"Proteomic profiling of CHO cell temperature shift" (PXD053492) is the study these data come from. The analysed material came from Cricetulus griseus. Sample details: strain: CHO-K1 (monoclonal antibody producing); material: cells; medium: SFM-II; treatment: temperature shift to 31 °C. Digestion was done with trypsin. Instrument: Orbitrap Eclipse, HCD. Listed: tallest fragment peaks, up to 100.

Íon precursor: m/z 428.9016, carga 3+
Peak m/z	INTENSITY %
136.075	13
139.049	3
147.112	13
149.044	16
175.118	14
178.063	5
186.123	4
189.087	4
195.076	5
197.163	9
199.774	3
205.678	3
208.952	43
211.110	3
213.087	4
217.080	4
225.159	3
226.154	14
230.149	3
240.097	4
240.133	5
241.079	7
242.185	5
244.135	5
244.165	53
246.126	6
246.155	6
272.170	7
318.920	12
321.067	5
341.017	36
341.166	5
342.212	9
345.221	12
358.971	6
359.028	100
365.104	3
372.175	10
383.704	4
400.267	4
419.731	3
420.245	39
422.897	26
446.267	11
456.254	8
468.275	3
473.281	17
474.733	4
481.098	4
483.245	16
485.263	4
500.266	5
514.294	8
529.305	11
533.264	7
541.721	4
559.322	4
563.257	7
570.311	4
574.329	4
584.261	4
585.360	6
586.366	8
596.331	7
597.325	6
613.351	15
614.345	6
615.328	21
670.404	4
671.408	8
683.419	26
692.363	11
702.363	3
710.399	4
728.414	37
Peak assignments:
y1: 175.118
b2-H2O: 240.097
b2-NH3: 241.079
y2: 246.155
b6-H2O++: 341.166
y6++: 342.212
y3: 345.221
parent-H2O+++: 422.897
y4-NH3: 456.254
y4: 473.281
y9++: 514.294
y10-NH3++: 570.311
b5-H2O: 584.261
y5: 586.366
y6: 683.419
Potential peptides: {"QESEKPLQVAR": "confident"}
Chemical formula: C54H93N17O19 | Monoisotopic mass: 1283.6834 Da | Share of listed intensity explained: 19% | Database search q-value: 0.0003 | Precursor neutral mass: 1283.683 Da
Probable co-eluting peptide: KLEEIPK [z=2] - y1 147.112, b2 242.185, y2 244.165, b4 500.266, b5 613.351, y5 615.328, y6 728.414